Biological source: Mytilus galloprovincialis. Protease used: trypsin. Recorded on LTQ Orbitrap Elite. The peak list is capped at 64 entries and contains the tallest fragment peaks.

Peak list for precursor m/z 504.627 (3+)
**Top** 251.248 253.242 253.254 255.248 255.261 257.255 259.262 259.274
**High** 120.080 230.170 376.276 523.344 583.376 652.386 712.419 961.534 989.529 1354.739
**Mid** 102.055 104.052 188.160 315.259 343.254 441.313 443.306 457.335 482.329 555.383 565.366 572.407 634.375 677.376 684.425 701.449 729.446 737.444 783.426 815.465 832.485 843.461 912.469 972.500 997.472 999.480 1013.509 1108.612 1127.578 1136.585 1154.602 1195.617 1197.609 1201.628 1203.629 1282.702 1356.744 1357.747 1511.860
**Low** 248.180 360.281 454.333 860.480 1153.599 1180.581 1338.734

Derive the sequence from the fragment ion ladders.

Precursor m/z 504.627, charge 3+, neutral mass 1510.859 Da.

y ladder as read from the C-terminus, with water plus a proton (19.018) as the base:
y1 376.276: +357.258 = K(+229.16)
y2 523.344: +147.068 = F
y3 652.386: +129.042 = E
y4 783.426: +131.040 = M
y5 912.469: +129.043 = E
y6 1013.509: +101.040 = T
The gap from the last y ion to the whole peptide (MH+) is 498.36, which corresponds to a gap that may be L/I + R, after taking off the terminal +229.16 (this step gives no order)

Starting from a proton (1.007), the b series reads from the N-terminus:
b1 343.254: +342.247 = L/I with the terminal +229.16
b? 729.446: +386.192 = a stretch that the mass alone does not identify
b? 860.480: +131.034 = M
b? 989.529: +129.049 = E
Between the last b ion and the whole peptide (MH+ - H2O): 504.33 = a gap that may be F + K(+229.16) (this step gives no order)

Joining the ladders at b 343.254 and y 1013.509: 156.11 = R

The peptide [+229.1629]-LRTEMEFK[+229.1629] is the match, with a theoretical mass of 1510.858 Da. The masses do not tell L from I, so that choice is not read from the ladders.

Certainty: high
Ions assigned:
m/z 376.276: y1+ +K[+229.1629]
m/z 523.344: y2+ +F
m/z 652.386: y3+ +E
m/z 783.426: y4+ +M
m/z 912.469: y5+ +E
m/z 1013.509: y6+ +T
m/z 343.254: b1+ +[+229.1629]-L
m/z 729.446: b4+ +RTE
m/z 860.480: b5+ +M
m/z 989.529: b6+ +E
m/z 634.375: y3-H2O+
m/z 482.329: b2-NH3+
m/z 583.376: b3-NH3+
m/z 712.419: b4-NH3+
m/z 843.461: b5-NH3+
m/z 972.500: b6-NH3+
m/z 315.259: a1+
m/z 572.407: a3+
m/z 701.449: a4+
m/z 832.485: a5+
m/z 961.534: a6+
m/z 1511.860: precursor+
m/z 102.055: immonium E
m/z 104.052: immonium M
m/z 120.080: immonium F
m/z 230.170: tag ion